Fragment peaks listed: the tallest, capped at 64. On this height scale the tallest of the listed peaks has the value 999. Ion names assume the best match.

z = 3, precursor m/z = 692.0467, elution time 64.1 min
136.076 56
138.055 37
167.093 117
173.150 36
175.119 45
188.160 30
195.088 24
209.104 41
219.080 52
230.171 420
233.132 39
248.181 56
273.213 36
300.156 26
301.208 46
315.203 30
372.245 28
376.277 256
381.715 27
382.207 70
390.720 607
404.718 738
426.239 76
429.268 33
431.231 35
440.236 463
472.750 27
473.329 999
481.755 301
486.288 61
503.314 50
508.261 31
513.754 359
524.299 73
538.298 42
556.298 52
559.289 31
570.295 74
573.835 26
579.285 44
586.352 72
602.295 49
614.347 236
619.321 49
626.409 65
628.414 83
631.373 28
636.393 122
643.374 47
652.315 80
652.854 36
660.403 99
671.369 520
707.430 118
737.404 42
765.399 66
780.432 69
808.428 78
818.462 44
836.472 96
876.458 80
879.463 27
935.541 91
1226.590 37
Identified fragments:
* 136.076 = Y immonium
* 167.093 = internal GH-CO
* 195.088 = internal GH
* 209.104 = internal HA
* 219.080 = internal AM[Oxidation]
* 230.171 = intact tag
* 273.213 = a1
* 300.156 = internal VEA
* 301.208 = b1
* 372.245 = b2
* 376.277 = y1
* 404.718 = b7++
* 429.268 = b3
* 431.231 = b8-H2O++
* 440.236 = b8++
* 473.329 = y2
* 486.288 = b4
* 513.754 = b9++
* 570.295 = b10++
* 586.352 = a5
* 614.347 = b5
* 636.393 = y3
* 643.374 = a6
* 671.369 = b6
* 707.430 = y4
* 780.432 = a7
* 808.428 = b7
* 818.462 = y5-H2O
* 836.472 = y5
* 879.463 = b8
* 935.541 = y6
Assignment: [TMT6plex]-AAGGQGHAM[Oxidation]IVEAYPK[TMT6plex], 0.99
Modifications: a TMT 6/10/11-plex tag on the N-terminus, oxidation on M9 and a TMT 6/10/11-plex tag on K16
Formula: C86[13C]8H150N22[15N]2O26S
Error: +4.8 ppm
Intensity explained: 69%
Bonds covered: 15 of 15
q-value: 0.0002
Taxon: Mus musculus
Precursor neutral mass: 2073.118 Da
Order taken from the database: none

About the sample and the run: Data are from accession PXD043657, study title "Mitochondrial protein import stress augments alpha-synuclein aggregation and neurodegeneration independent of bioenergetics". The biological source of the sample is Mus musculus. Triton X-100 insoluble spinal cord fraction, EasyPep trypsin/Lys-C digestion, TMT labelling, pooled, high-pH reversed-phase fractionation into 8 fractions, 135 min nanoLC gradient, Orbitrap Fusion Lumos, MS2 at 50k resolution. Sample details: material: spinal cord, Triton X-100 insoluble fraction; extract: 0.5% Triton X-100 insoluble fraction. Protein digestion was performed with trypsin. Data acquired on Orbitrap Fusion Lumos.